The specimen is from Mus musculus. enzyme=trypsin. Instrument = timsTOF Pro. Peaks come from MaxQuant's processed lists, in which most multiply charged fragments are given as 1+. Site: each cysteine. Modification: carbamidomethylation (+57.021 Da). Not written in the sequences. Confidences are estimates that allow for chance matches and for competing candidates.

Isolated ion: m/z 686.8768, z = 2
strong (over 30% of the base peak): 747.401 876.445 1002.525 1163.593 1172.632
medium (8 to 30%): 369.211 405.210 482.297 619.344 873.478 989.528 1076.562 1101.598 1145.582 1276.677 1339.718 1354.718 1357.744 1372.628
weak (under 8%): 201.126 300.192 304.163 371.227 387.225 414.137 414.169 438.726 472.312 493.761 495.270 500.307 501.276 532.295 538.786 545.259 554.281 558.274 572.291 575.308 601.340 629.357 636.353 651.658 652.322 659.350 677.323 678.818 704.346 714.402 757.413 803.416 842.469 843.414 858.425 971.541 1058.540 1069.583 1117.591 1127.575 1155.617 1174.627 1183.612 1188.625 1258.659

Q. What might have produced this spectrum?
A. TVAVEK[+86.0368]QNLER (90%)

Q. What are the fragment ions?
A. y2 at 304.163, y5 at 659.350, y6 at 873.478, y7 at 1002.525, y8 at 1101.598, y9 at 1172.632, y10^2 at 636.353, b2 at 201.126, b4 at 371.227, b6 at 714.402, b7 at 842.469, b9 at 1069.583, y9-NH3 at 1155.617

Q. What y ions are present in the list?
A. y2, y5, y6, y7, y8, y9 and y10.

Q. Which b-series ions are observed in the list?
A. b2, b4, b6, b7 and b9.

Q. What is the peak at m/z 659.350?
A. m/z 659.350 is assigned as y5, that is, the last 5 residues (QNLER), charge 1+.